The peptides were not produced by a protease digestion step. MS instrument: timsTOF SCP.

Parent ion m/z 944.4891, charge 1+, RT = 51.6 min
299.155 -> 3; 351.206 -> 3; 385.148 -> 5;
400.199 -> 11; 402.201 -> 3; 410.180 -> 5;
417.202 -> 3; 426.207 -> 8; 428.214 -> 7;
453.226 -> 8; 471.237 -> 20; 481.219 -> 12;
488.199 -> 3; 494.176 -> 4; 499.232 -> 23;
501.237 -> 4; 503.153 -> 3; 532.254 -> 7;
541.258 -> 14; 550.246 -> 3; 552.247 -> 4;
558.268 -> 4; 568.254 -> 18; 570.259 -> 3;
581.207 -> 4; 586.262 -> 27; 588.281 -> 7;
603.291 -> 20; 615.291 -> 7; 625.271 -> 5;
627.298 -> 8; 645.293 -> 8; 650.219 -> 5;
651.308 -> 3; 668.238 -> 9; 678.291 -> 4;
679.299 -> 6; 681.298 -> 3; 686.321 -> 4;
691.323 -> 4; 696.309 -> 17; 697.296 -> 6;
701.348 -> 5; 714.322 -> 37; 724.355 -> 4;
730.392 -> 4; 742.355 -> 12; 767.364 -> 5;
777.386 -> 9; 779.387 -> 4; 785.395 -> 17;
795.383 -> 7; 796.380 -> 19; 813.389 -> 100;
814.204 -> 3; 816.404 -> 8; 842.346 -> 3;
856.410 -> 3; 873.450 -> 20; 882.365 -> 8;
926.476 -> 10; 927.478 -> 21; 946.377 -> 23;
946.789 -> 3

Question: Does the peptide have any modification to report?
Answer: No modifications to list.

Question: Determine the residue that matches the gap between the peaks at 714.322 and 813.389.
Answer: gap=99.067; residue=valine (V); residue mass=99.068

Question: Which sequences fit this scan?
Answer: {"APGSWSQVL": "99%"}

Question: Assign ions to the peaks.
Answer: a5 at 471.237, b5-H2O at 481.219, b5 at 499.232, a6 at 558.268, b6-H2O at 568.254, b6 at 586.262, a7 at 686.321, b7-H2O at 696.309, b7-NH3 at 697.296, b7 at 714.322, a8 at 785.395, b8-H2O at 795.383, b8 at 813.389, y8-NH3 at 856.410, y8 at 873.450, prec-H2O at 926.476

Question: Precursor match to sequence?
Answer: The calculated m/z equals 944.4836; accordingly, the error equals +5.8 ppm.

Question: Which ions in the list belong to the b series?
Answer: b5, b6, b7 and b8.

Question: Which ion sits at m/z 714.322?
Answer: The peak at m/z 714.322 is the ion b7, which here means the first 7 residues (APGSWSQ), charge 1+.

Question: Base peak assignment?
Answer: m/z 813.389 is assigned as b8, that is, the first 8 residues (APGSWSQV), charge 1+.